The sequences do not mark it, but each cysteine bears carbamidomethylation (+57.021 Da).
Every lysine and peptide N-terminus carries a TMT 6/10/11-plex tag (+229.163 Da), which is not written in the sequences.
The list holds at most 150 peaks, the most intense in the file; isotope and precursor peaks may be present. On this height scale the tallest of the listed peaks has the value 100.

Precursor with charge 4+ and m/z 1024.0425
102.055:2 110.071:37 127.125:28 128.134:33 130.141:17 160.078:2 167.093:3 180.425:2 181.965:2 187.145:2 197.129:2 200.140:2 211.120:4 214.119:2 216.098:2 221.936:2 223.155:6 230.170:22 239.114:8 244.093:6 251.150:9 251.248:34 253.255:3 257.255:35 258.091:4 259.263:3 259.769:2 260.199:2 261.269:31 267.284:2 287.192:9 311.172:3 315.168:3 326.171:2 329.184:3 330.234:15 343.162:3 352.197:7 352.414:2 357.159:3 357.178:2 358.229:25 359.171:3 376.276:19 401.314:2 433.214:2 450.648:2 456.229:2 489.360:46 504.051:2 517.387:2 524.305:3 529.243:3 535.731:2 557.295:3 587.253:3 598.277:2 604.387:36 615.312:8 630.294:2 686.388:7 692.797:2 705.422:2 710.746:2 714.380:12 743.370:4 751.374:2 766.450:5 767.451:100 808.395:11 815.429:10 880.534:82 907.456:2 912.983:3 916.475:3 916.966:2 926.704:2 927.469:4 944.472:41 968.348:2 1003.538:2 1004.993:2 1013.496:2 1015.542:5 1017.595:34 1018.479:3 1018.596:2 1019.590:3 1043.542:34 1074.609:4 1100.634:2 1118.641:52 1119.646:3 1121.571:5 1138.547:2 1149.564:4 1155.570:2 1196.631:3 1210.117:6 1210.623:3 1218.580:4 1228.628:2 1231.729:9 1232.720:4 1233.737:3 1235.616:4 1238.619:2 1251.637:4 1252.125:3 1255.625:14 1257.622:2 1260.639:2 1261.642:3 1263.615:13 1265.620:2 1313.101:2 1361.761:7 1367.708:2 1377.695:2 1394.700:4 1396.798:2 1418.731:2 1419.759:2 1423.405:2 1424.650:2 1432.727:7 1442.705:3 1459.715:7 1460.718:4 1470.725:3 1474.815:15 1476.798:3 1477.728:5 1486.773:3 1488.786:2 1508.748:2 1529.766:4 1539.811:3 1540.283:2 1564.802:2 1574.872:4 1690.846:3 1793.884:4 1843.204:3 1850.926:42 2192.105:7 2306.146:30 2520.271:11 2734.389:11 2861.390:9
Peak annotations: [(376.276, "y1 +K"), (489.360, "y2 +L"), (604.387, "y3 +D"), (767.451, "y4 +Y"), (880.534, "y5 +L"), (1017.595, "y6 +H"), (1118.641, "y7 +T"), (1231.729, "y8 +I"), (1474.815, "y10 +NE"), (287.192, "b1 +G"), (358.229, "b2 +A"), (615.312, "b4 +PC"), (714.380, "b5 +V"), (815.429, "b6 +T"), (944.472, "b7 +E"), (1043.542, "b8 +V"), (1255.625, "b10 +PD"), (1850.926, "b16"), (2192.105, "b19 +PPF"), (2306.146, "b20 +N"), (1210.117, "b21^2+ +L"), (2520.271, "b22 +T"), (1260.639, "b22^2+"), (1100.634, "y7-18"), (1394.700, "b11-17"), (916.966, "b16-18^2+"), (1251.637, "b22-18^2+"), (330.234, "a2"), (686.388, "a5"), (916.475, "a7"), (1015.542, "a8"), (197.129, "internal VP"), (211.120, "internal TH-28"), (214.119, "internal VN"), (216.098, "internal NE-28"), (223.155, "internal HL-28"), (239.114, "internal TH"), (244.093, "internal NE"), (251.150, "internal HL"), (258.091, "internal PC"), (311.172, "internal NLT-18"), (315.168, "internal TVN"), (326.171, "internal EVP"), (329.184, "internal NLT"), (343.162, "internal VNE"), (352.197, "internal ITH"), (357.159, "internal PCV"), (357.178, "internal NEI"), (359.171, "internal PFN"), (529.243, "internal HLYD"), (587.253, "internal PCVTE"), (102.055, "imm E"), (110.071, "imm H"), (230.170, "intact tag"), (127.125, "tag reporter"), (128.134, "tag reporter"), (130.141, "tag reporter"), (1018.596, "y6 isotope"), (1119.646, "y7 isotope"), (1210.623, "b21^2+ isotope")]
Candidates:
  GAPCVTEVPDRPVGEGPPFNLTVNEITHLYDLK [0.99]
Bond coverage: 22 of 32 | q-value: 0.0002 | Residues the ladder does not order: P3-C4, P9-D10, R11-G16, P17-F19, N24-E25

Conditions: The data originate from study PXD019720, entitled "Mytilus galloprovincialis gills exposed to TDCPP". The analysed material came from Mytilus galloprovincialis. Sample details: run type: fraction series; material: gills; mixed conditions: control, solvent control (acetone) and TDCPP 10 µg/L at 7 and 28 days; extract: high pH reversed-phase peptide fraction; fraction: fraction 6. The protease used was trypsin. The instrument used was LTQ Orbitrap Elite.